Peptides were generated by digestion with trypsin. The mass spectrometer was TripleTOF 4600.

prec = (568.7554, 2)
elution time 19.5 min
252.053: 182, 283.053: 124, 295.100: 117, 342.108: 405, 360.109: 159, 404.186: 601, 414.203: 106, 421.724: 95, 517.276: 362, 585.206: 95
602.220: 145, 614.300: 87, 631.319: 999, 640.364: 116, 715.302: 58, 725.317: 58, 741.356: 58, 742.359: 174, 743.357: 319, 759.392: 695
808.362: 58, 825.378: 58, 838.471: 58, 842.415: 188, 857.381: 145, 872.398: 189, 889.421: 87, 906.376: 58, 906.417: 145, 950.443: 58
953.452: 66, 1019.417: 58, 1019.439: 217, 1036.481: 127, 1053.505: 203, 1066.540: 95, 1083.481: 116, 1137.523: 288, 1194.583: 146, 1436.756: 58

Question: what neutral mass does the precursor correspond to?
1135.496 Da, where the mass equals 2 times (m/z − 1.00728).

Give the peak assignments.
y3 +NDR (404.19); y4 +L (517.28); y5 +N (631.32); y7 +M[Oxidation]Q (906.42); y5-NH3 (614.30); y6-H2O (741.36); y6-NH3 (742.36); y7-CH4SO (842.42); b5-H2O (602.22); b6-H2O (715.30)

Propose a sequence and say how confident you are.
ETM[Oxidation]QNLNDR - 99%